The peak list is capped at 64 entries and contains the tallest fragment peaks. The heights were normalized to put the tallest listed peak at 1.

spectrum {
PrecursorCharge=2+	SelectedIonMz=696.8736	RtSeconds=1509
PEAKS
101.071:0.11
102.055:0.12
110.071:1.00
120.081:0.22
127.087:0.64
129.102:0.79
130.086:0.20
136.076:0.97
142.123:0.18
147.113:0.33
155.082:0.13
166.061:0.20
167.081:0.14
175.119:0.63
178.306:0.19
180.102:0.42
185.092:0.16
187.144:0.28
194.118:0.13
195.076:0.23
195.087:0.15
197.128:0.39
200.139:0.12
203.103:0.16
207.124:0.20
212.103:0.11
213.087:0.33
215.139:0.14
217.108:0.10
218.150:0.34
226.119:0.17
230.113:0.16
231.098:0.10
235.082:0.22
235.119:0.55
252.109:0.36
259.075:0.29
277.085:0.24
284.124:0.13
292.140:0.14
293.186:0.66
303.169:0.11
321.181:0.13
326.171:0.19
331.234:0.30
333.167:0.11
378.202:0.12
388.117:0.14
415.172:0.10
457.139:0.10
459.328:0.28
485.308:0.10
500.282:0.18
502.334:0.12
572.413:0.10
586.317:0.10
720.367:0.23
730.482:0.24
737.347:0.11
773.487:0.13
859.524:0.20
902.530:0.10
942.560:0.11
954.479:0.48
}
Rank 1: LTEM[Oxidation]ESAIK[Carbamyl]LAK - highly likely
Modified residues: oxidation on M4 and carbamylation on K9
Elemental formula: C59H105N15O21S
Bonds covered: 7 of 11
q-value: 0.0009
Protein match: Protein disulfide-isomerase (O3P69_013689, A0AAW0SPC2)
Location: 73-84
Order not shown by the fragments: L1-T2, E3-M4, S6-I8
Assignments:
imm. E: 102.055
y1-H2O: 129.102
y1-NH3: 130.086
y1: 147.113
a2: 187.144
b2-H2O: 197.128
y2-H2O: 200.139
b2: 215.139
y2: 218.150
b3-H2O: 326.171
y3: 331.234
y4-NH3: 485.308
y4: 502.334
y7: 773.487
y8: 902.530

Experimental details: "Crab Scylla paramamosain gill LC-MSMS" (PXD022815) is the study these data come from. Organism(s): Scylla paramamosain. Proteolysis: trypsin. Setup: Orbitrap Fusion Lumos, HCD.